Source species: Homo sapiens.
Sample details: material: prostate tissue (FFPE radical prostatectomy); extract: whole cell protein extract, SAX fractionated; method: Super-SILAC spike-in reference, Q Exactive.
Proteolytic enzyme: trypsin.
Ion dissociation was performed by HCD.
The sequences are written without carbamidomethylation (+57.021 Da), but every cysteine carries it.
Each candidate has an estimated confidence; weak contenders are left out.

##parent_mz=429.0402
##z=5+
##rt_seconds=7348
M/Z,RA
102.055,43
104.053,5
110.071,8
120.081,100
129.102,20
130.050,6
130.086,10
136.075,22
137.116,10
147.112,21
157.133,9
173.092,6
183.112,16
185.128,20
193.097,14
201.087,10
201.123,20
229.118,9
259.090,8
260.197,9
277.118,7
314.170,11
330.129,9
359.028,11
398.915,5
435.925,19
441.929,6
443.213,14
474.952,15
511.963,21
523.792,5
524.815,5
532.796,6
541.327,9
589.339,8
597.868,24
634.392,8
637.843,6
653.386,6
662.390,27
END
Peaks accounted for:
y1	147.112
y2	260.197
y9^2+	541.327
y10^2+	597.868
y10^3+	398.915
y11^2+	662.390
y11^3+	441.929
y12^3+	474.952
b2	185.128
b3	314.170
b4	443.213
y1-H2O	129.102
y1-NH3	130.086
y11-H2O^2+	653.386
a2	157.133
internal AE-CO	173.092
internal AE	201.087
internal EV-CO	201.123
internal EV	229.118
internal EE	259.090
internal EF	277.118
internal AEE	330.129
Imm-E	102.055
Imm-H	110.071
Imm-F	120.081
Match: IAEEFEVELERGKTLHIK [0.99]
PTMs: none
Formula: C96H157N25O30
Mass error: +5.5 ppm
Intensity explained: 72%
Species: Homo sapiens
Observed mass: 2140.165 Da
Stretches of unproven order: I1-A2, F5-E6, E10-H16